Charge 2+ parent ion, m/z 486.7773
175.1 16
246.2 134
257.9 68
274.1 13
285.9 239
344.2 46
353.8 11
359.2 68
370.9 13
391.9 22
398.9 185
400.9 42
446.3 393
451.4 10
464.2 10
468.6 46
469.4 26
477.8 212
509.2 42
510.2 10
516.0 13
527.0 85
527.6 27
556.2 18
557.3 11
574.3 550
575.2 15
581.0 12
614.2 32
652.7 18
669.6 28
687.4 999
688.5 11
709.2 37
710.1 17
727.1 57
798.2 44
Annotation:
246.2 y2 +AR
359.2 y3 +L
446.3 y4 +S
574.3 y5 +Q
687.4 y6 +L
344.2 y6++
400.9 y7++ +I
285.9 b3 +DGI
398.9 b4 +L
527.0 b5 +Q
614.2 b6 +S
798.2 b8 +LA
509.2 b5-H2O
709.2 b7-H2O
477.8 p-H2O++
575.2 y5 13C
688.5 y6 13C
710.1 b7-H2O 13C
Rank 1: DGILQSLAR, high
Formula: C41H73N13O14 | Monoisotopic mass: 971.5400 Da | Precursor mass error: +0.1 ppm | Bond coverage: 7 of 8 | Precursor neutral mass: 971.540 Da | Stretches of unproven order: D1-G2

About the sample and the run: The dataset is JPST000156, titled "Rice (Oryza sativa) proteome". Material from Oryza sativa was analysed. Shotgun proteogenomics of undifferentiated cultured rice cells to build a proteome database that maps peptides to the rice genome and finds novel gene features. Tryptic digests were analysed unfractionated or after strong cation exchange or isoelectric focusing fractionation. Cleavage enzyme: trypsin. Data acquired on LTQ Orbitrap. Fragment m/z values are accurate only to about 0.5.